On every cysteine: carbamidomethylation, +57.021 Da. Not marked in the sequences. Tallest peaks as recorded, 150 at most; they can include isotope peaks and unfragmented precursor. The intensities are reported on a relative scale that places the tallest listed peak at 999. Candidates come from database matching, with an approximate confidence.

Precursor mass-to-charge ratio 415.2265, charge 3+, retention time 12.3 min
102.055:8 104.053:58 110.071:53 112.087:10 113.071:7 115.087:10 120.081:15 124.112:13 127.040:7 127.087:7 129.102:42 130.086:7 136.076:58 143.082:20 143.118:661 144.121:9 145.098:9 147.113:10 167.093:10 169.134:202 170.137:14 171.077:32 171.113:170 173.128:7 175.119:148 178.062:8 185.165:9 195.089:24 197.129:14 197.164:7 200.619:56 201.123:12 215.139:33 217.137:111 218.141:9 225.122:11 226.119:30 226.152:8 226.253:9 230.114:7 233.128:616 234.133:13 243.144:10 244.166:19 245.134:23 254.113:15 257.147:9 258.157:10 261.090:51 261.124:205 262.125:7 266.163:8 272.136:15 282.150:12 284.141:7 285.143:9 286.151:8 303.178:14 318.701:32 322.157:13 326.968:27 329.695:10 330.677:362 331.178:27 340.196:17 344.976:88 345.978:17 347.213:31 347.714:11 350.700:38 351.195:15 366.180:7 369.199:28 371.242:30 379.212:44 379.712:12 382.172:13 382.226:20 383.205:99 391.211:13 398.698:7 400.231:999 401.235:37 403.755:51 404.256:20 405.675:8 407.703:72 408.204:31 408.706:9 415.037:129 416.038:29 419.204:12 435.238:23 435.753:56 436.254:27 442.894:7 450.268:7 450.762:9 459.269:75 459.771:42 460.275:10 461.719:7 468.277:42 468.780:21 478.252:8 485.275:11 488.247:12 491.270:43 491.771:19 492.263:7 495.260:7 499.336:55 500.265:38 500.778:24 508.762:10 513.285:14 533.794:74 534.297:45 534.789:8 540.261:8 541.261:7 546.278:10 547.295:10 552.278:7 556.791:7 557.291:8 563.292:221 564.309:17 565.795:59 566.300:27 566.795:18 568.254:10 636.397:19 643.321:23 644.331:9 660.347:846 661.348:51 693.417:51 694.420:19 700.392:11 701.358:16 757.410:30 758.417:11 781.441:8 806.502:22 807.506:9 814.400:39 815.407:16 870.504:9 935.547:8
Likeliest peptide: LMELGHKIM[+15.9949]R (fairly high)
Mods: oxidation on M9 | Elemental formula: C53H94N16O14S2 | Monoisotopic mass: 1242.6577 Da | Precursor error: -0.0 ppm | Stretches of unproven order: H6-K7
Matched peaks: [(175.119, "y(1)"), (322.157, "y(2)"), (435.238, "y(3)"), (700.392, "y(5)"), (350.700, "y(5)++"), (757.410, "y(6)"), (379.212, "y(6)++"), (870.504, "y(7)"), (435.753, "y(7)++"), (565.795, "y(9)++"), (245.134, "b(2)"), (258.157, "y(2)-CH4SO"), (371.242, "y(3)-CH4SO"), (499.336, "y(4)-CH4SO"), (636.397, "y(5)-CH4SO"), (318.701, "y(5)-CH4SO++"), (693.417, "y(6)-CH4SO"), (347.213, "y(6)-CH4SO++"), (806.502, "y(7)-CH4SO"), (403.755, "y(7)-CH4SO++"), (935.547, "y(8)-CH4SO"), (491.270, "y(8)-H2O++"), (533.794, "y(9)-CH4SO++"), (556.791, "y(9)-H2O++"), (217.137, "a(2)"), (102.055, "immonium E"), (104.053, "immonium M"), (110.071, "immonium H"), (112.087, "immonium R-NH3"), (218.141, "a(2) isotope"), (347.714, "y(6)-CH4SO++ isotope"), (379.712, "y(6)++ isotope"), (404.256, "y(7)-CH4SO++ isotope"), (436.254, "y(7)++ isotope"), (491.771, "y(8)-H2O++ isotope"), (534.297, "y(9)-CH4SO++ isotope"), (557.291, "y(9)-H2O++ isotope"), (566.300, "y(9)++ isotope"), (694.420, "y(6)-CH4SO isotope"), (758.417, "y(6) isotope"), (807.506, "y(7)-CH4SO isotope")]

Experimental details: Cleavage enzyme: trypsin. Instrument | Orbitrap Exploris 480.